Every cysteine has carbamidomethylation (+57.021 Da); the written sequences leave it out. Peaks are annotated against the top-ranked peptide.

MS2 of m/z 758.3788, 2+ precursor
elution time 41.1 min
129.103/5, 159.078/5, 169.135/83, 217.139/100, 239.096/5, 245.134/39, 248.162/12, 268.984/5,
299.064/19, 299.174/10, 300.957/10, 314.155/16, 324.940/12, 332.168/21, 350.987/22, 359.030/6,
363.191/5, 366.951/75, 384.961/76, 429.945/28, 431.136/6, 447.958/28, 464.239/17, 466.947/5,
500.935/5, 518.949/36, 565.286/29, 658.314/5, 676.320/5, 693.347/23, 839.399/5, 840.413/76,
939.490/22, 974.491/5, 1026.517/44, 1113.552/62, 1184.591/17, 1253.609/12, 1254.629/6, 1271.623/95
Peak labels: y1-H2O (129.103), SA internal (159.078), a2 (217.139), b2 (245.134), y2 (248.162), b3-H2O (314.155), b3 (332.168), y3 (363.191), y4 (464.239), y5 (565.286), y6-NH3 (676.320), y6 (693.347), y7 (840.413), y8 (939.490), y9 (1026.517), y10 (1113.552), y11 (1184.591), y12-H2O (1253.609), y12 (1271.623)
Putative peptide: LMSASSVFQTTDTK, firm
Molecular formula: C64H106N16O24S
Error: +9.5 ppm
Bond coverage: 11 of 13
Protein match: Short coiled-coil protein (SCOC, Q9UIL1)
Position in protein: 142-155
Observed mass: 1514.743 Da

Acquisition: The sample was sourced from Homo sapiens. Fragmentation: HCD.